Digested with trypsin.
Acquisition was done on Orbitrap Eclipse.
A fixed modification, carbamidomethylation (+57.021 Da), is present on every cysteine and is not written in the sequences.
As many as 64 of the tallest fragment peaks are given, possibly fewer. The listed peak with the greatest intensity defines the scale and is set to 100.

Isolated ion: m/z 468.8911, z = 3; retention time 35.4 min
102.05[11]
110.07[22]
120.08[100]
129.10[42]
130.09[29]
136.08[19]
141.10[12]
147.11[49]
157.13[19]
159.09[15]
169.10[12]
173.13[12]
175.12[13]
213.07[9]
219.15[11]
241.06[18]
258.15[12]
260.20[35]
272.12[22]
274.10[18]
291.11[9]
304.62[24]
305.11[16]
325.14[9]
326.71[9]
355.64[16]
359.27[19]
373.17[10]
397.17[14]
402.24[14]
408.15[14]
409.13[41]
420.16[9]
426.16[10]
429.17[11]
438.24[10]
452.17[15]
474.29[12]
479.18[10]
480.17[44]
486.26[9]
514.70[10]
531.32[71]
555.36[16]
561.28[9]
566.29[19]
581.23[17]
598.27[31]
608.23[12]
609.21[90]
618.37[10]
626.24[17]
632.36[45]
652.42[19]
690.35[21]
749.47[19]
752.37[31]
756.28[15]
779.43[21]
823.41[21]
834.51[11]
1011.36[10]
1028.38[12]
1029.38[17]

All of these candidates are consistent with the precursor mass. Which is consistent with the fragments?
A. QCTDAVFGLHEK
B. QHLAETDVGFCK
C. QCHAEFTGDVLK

C
The number of matched b and y ions is 1 for A, 1 for B and 9 for C.

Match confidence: 99%
Identified fragments:
immonium E	102.05
immonium H	110.07
immonium F	120.08
y1-H2O	129.10
y1-NH3	130.09
y1	147.11
y2	260.20
internal GDV	272.12
internal TGD	274.10
b5-H2O(2+)	304.62
b5-NH3(2+)	305.11
y3	359.27
internal TGDV	373.17
b3-H2O	408.15
b3-NH3	409.13
b3	426.16
b7-NH3(2+)	429.17
y4	474.29
b4-H2O	479.18
b4-NH3	480.17
b9-H2O(2+)	514.70
y5	531.32
b5-H2O	608.23
b5-NH3	609.21
b5	626.24
y6	632.36
b6-NH3	756.28
y7	779.43
b9-H2O	1028.38
b9-NH3	1029.38